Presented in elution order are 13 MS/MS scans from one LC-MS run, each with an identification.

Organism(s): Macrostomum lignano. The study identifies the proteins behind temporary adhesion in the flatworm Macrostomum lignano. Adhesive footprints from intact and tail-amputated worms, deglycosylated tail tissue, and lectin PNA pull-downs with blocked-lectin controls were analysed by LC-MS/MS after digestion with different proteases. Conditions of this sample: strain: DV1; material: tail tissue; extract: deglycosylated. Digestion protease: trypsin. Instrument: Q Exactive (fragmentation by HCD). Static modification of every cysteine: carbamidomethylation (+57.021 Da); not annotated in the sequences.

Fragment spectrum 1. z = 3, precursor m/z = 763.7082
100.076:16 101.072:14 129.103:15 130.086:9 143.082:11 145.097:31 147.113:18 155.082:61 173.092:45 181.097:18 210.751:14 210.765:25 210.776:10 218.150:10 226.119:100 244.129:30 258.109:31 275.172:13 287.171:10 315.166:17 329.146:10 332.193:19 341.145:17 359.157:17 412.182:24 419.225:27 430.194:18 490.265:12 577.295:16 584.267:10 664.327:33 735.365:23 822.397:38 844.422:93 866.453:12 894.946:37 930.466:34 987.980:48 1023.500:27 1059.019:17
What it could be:
- ATAADATPSRPASAAQSASSASGGAK	almost certain
Assigned peaks: {"101.072": "Imm-Q", "129.103": "y1-H2O", "130.086": "y1-NH3", "143.082": "int(AA)", "145.097": "a2", "147.113": "y1", "155.082": "b2-H2O", "173.092": "b2", "218.150": "y2", "226.119": "b3-H2O", "244.129": "b3", "258.109": "int(AAD)", "275.172": "y3", "287.171": "a4", "315.166": "b4", "329.146": "int(AADA)", "332.193": "y4", "359.157": "int(TAAD)", "412.182": "b5-H2O", "419.225": "y5", "430.194": "b5", "490.265": "y6", "577.295": "y7", "584.267": "b7-H2O", "664.327": "y8", "735.365": "y9", "822.397": "y10", "844.422": "y19^2", "894.946": "y20^2", "930.466": "y21^2", "987.980": "y22^2", "1023.500": "y23^2", "1059.019": "y24^2"}

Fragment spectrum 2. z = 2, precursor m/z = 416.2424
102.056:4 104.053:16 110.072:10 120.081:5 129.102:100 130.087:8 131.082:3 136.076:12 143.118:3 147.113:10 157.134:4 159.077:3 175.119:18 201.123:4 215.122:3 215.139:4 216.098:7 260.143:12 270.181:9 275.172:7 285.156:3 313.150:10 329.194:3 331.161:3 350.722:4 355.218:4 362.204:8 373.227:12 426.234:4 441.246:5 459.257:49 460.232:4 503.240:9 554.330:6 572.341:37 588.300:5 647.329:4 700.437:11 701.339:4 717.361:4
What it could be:
- MKLPSGAK	almost certain
Assigned peaks: {"104.053": "Imm-M", "129.102": "y1-H2O", "130.087": "y1-NH3", "147.113": "y1", "201.123": "y2-NH3", "216.098": "int(SGA)", "260.143": "b2", "275.172": "y3", "313.150": "int(PSGA)", "350.722": "y7^2", "355.218": "b3-H2O", "362.204": "y4", "373.227": "b3", "441.246": "y5-H2O", "459.257": "y5", "554.330": "y6-H2O", "572.341": "y6", "700.437": "y7"}

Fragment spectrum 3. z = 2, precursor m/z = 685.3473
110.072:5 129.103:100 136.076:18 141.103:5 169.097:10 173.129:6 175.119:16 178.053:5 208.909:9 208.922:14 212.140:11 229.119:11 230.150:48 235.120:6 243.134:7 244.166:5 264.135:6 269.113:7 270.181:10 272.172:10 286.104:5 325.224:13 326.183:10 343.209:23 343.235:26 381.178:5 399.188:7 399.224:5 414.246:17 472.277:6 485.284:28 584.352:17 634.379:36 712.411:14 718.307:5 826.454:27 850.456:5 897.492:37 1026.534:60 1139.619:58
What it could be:
- QYDITDPHKPR	highly likely
Assigned peaks: {"110.072": "Imm-H", "136.076": "Imm-Y", "175.119": "y1", "264.135": "a2", "272.172": "y2", "634.379": "y5", "718.307": "b6-H2O", "850.456": "y7"}

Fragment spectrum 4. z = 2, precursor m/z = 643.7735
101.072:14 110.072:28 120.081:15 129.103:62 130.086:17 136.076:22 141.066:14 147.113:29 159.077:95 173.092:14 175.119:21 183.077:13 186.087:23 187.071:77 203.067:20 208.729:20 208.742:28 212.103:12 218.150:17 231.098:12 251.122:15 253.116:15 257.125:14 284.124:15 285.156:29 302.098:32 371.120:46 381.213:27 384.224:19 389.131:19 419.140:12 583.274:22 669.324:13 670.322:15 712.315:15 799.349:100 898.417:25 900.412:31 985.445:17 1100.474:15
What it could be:
- DADSVSESDYAK	almost certain
Assigned peaks: {"129.103": "y1-H2O", "130.086": "y1-NH3", "136.076": "Imm-Y", "147.113": "y1", "159.077": "a2", "187.071": "b2", "203.067": "int(DS)", "218.150": "y2", "302.098": "b3", "371.120": "b4-H2O", "381.213": "y3", "389.131": "b4", "419.140": "int(SESD)", "583.274": "y5", "712.315": "y6", "799.349": "y7", "898.417": "y8", "985.445": "y9", "1100.474": "y10"}

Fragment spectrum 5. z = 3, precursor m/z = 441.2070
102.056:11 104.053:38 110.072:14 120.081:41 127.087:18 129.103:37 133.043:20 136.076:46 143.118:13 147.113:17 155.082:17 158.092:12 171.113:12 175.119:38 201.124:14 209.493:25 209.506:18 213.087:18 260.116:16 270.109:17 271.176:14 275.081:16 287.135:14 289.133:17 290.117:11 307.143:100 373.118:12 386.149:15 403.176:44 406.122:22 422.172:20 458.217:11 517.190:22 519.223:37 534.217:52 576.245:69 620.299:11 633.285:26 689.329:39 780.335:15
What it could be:
- KCNMVLGPDCK	almost certain
Assigned peaks: {"104.053": "Imm-M", "127.087": "int(GP-CO)", "129.103": "y1-H2O", "133.043": "Imm-C(cam)", "143.118": "int(LG-CO)", "147.113": "y1", "155.082": "int(GP)", "171.113": "int(LG)", "213.087": "int(PD)", "260.116": "y4^2", "270.109": "int(GPD)", "275.081": "int(CN)", "289.133": "b2", "290.117": "y2-NH3", "307.143": "y2", "373.118": "int(PDC)", "386.149": "b3-NH3", "403.176": "b3", "406.122": "int(CNM)", "422.172": "y3", "517.190": "b4-NH3", "519.223": "y4", "534.217": "b4", "576.245": "y5", "633.285": "b5", "689.329": "y6"}

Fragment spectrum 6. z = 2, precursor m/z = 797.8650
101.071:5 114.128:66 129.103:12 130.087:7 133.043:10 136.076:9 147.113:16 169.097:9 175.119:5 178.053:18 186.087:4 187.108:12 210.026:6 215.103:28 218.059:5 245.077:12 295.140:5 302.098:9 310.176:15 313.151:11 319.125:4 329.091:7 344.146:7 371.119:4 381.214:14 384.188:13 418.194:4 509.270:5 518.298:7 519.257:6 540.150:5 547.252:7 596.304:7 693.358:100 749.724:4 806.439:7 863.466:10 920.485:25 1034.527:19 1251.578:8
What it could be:
- VDEGCNGGLPSQAYK	almost certain
Assigned peaks: {"101.071": "Imm-Q", "129.103": "y1-H2O", "130.087": "y1-NH3", "133.043": "Imm-C(cam)", "136.076": "Imm-Y", "147.113": "y1", "187.108": "a2", "215.103": "b2", "218.059": "int(GC)", "245.077": "int(DE)", "295.140": "int(PSQ-H2O)", "302.098": "int(DEG)", "310.176": "y2", "313.151": "int(PSQ)", "344.146": "b3", "381.214": "y3", "384.188": "int(PSQA)", "509.270": "y4", "547.252": "int(PSQAY)", "596.304": "y5", "693.358": "y6", "806.439": "y7", "863.466": "y8", "920.485": "y9", "1034.527": "y10", "1251.578": "y12"}

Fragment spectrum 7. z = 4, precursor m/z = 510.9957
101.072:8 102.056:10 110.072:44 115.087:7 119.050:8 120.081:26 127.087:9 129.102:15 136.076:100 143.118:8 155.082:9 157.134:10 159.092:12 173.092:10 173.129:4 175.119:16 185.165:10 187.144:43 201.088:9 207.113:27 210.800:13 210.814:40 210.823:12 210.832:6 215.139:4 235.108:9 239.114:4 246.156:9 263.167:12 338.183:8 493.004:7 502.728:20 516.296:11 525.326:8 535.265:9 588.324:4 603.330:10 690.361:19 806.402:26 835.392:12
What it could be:
- YAEGDVTHVGQGHSSPIMR	highly likely
Assigned peaks: {"101.072": "Imm-Q", "102.056": "Imm-E", "110.072": "Imm-H", "136.076": "Imm-Y", "175.119": "y1", "207.113": "a2", "235.108": "b2", "338.183": "int(VTH)", "516.296": "y4", "535.265": "y10^2", "603.330": "y5", "690.361": "y6"}

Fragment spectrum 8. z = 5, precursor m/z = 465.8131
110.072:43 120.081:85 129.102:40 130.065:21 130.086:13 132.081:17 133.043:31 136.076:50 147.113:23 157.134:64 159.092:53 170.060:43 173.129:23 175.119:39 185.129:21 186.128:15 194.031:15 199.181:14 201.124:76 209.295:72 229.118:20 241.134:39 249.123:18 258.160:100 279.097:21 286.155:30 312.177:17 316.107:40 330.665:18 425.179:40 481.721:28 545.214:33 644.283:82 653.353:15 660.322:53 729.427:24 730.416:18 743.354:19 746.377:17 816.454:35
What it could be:
- GTHGEHTEIVDTCDISNFHR	highly likely
Assigned peaks: {"110.072": "Imm-H", "120.081": "Imm-F", "133.043": "Imm-C(cam)", "175.119": "y1", "312.177": "y2", "330.665": "y5^2", "425.179": "b8^2", "481.721": "b9^2", "660.322": "y5"}

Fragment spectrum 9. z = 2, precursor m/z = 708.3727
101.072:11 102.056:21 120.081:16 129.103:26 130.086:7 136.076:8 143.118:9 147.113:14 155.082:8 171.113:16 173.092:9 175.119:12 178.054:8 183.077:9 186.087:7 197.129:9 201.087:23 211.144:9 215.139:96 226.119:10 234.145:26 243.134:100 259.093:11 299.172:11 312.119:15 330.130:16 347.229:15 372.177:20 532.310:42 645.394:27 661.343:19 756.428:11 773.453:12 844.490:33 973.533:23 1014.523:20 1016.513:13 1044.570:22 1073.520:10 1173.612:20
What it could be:
- LEEAEAQLGQLSK	almost certain
Assigned peaks: {"101.072": "Imm-Q", "102.056": "Imm-E", "129.103": "y1-H2O", "130.086": "y1-NH3", "143.118": "int(LG-CO)", "147.113": "y1", "171.113": "int(LG)", "173.092": "int(EA-CO)", "183.077": "int(EA-H2O)", "186.087": "int(GQ)", "201.087": "int(EA)", "215.139": "a2", "234.145": "y2", "243.134": "b2", "259.093": "int(EE)", "299.172": "int(QLG)", "312.119": "int(EEA-H2O)", "330.130": "int(EEA)", "347.229": "y3", "372.177": "b3", "532.310": "y5", "645.394": "y6", "756.428": "y7-NH3", "773.453": "y7", "844.490": "y8", "973.533": "y9", "1044.570": "y10", "1173.612": "y11"}

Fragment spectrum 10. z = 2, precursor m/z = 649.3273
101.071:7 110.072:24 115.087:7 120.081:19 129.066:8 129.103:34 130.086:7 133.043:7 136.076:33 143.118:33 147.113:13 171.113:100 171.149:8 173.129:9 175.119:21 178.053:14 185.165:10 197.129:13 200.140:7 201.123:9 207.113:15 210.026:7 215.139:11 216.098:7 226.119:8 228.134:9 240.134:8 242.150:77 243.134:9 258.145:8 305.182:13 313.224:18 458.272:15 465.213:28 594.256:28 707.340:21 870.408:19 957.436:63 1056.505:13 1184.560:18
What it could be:
- IGAVSYIECSAK	almost certain
Assigned peaks: {"101.071": "int(GA-CO)", "129.066": "int(GA)", "129.103": "y1-H2O", "130.086": "y1-NH3", "133.043": "Imm-C(cam)", "136.076": "Imm-Y", "143.118": "a2", "147.113": "y1", "171.113": "b2", "200.140": "y2-H2O", "201.123": "y2-NH3", "215.139": "int(IE-CO)", "228.134": "int(GAV)", "240.134": "int(AVS-H2O)", "242.150": "b3", "243.134": "int(IE)", "258.145": "int(AVS)", "305.182": "y3", "465.213": "y4", "594.256": "y5", "707.340": "y6", "870.408": "y7", "957.436": "y8", "1056.505": "y9", "1184.560": "y11"}

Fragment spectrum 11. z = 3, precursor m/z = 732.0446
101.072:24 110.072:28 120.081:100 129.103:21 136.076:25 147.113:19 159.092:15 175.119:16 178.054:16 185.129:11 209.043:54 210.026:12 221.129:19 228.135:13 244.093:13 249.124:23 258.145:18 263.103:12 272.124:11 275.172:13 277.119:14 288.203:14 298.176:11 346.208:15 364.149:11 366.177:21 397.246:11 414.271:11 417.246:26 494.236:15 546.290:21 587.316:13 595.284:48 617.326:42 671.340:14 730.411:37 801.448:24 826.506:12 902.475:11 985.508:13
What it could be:
- DLHQTPPLTFDQALAEAAQK	almost certain
Assigned peaks: {"101.072": "Imm-Q", "110.072": "Imm-H", "120.081": "Imm-F", "129.103": "y1-H2O", "147.113": "y1", "185.129": "int(AL)", "221.129": "int(TF-CO)", "244.093": "int(DQ)", "249.124": "int(TF)", "258.145": "y2-NH3", "263.103": "int(FD)", "272.124": "int(AEA)", "275.172": "y2", "346.208": "y3", "364.149": "int(TFD)", "366.177": "b3", "417.246": "y4", "494.236": "b4", "546.290": "y5", "595.284": "b5", "617.326": "y6", "671.340": "int(PPLTFD)", "730.411": "y7", "801.448": "y8", "902.475": "b8", "985.508": "b9-H2O"}

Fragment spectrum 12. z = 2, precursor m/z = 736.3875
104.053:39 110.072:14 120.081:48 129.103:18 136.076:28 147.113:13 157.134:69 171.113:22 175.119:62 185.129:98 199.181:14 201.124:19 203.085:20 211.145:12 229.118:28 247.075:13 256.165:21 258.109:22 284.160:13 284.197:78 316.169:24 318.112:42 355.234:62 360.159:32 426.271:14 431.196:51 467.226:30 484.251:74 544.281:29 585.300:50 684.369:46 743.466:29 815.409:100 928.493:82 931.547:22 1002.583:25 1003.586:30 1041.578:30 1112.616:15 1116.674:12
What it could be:
- LDMALIMVTPPDR	almost certain
Assigned peaks: {"104.053": "Imm-M", "157.134": "int(AL-CO)", "175.119": "y1", "185.129": "int(AL)", "201.124": "a2", "203.085": "int(MA)", "229.118": "b2", "247.075": "int(DM)", "316.169": "int(MAL)", "318.112": "int(DMA)", "360.159": "b3", "431.196": "b4", "467.226": "y4-NH3", "484.251": "y4", "544.281": "b5", "585.300": "y5", "684.369": "y6", "815.409": "y7", "928.493": "y8", "1041.578": "y9", "1112.616": "y10"}

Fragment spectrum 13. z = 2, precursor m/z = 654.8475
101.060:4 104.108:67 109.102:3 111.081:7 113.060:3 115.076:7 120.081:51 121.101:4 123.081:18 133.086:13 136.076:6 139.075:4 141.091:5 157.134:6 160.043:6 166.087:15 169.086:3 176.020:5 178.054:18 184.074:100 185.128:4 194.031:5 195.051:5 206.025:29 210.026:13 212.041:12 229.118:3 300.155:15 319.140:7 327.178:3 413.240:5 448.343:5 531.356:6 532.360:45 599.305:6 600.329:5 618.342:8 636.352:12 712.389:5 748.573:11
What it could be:
- IADLADLINGFF	almost certain
Assigned peaks: {"120.081": "Imm-F", "157.134": "a2", "166.087": "y1", "185.128": "b2", "300.155": "b3", "413.240": "b4", "599.305": "b6", "712.389": "b7"}